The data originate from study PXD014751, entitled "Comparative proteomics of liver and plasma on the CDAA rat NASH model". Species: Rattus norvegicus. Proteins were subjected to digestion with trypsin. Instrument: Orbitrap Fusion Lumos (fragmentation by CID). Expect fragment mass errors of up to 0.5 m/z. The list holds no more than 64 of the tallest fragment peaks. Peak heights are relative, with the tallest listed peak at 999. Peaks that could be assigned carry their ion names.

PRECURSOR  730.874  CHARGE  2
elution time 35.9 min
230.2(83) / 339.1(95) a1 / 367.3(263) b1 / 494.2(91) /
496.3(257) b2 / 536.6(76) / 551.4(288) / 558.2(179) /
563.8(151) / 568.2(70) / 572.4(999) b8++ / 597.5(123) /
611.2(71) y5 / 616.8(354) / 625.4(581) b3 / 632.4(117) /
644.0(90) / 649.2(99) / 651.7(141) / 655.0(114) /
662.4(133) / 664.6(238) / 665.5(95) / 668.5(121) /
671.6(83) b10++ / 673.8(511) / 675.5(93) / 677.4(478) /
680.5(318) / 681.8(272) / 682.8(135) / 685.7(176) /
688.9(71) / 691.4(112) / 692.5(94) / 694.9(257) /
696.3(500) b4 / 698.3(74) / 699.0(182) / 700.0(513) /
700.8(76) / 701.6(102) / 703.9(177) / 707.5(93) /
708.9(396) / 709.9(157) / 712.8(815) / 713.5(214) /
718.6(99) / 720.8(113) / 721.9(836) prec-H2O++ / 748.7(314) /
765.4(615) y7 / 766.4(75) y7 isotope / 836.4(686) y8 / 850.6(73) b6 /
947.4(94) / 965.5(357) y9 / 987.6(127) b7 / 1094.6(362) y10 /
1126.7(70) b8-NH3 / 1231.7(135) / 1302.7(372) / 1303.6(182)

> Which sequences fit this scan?
(tmt)-HEEAPGHRPTT
Reliability: confident, 99%